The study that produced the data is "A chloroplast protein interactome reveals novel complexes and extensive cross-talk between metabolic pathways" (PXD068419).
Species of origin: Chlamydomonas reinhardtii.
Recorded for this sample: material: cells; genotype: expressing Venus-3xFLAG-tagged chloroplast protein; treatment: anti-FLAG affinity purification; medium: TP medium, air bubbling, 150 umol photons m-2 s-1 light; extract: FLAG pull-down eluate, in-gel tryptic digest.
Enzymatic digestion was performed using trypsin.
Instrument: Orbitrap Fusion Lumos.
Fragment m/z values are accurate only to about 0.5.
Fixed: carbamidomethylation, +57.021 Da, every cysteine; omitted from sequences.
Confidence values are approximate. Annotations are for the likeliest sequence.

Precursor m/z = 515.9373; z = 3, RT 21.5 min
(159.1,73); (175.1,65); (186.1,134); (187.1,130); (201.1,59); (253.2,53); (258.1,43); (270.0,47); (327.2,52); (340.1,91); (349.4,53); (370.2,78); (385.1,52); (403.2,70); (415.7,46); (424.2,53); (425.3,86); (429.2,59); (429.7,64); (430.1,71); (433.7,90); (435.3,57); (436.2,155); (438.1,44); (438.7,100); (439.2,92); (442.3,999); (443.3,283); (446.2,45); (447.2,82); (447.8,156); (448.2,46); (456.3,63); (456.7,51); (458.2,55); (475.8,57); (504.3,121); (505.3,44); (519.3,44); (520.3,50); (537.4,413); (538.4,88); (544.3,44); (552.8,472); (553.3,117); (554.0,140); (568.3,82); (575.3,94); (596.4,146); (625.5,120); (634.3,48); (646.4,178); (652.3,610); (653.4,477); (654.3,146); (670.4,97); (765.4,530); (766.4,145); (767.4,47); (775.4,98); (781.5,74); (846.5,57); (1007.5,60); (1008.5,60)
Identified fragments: 442.3 = b4, 652.3 = y6, 765.4 = y7, 552.8 = y11 2+, 537.4 = y5, 443.3 = b4 iso1, 436.2 = y4, 596.4 = b6, 766.4 = y7 iso1, 504.3 = y10 2+, 538.4 = y5 iso1, 425.3 = b4-NH3, 447.2 = y8 2+, 781.5 = b8, 1007.5 = y10, 475.8 = y9 2+, 253.2 = b2-NH3, 349.4 = y3, 520.3 = y5-NH3, 519.3 = y5-H2O
Candidate: IRGDPGGKLDTSSSR (confident)
Modified residues: none
Formula: C62H108N22O24
Calculated monoisotopic mass: 1544.7907 Da
Intensity explained: 54%
Backbone bonds with an ion: 9 of 14
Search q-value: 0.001
Source protein: HTH La-type RNA-binding domain-containing protein (CHLRE_10g441200v5, A0A2K3DAI3)
Location: 673-687
Protein's organism: Chlamydomonas reinhardtii
Precursor neutral mass: 1544.790 Da
Residues the ladder does not order: I1-D4, S13-R15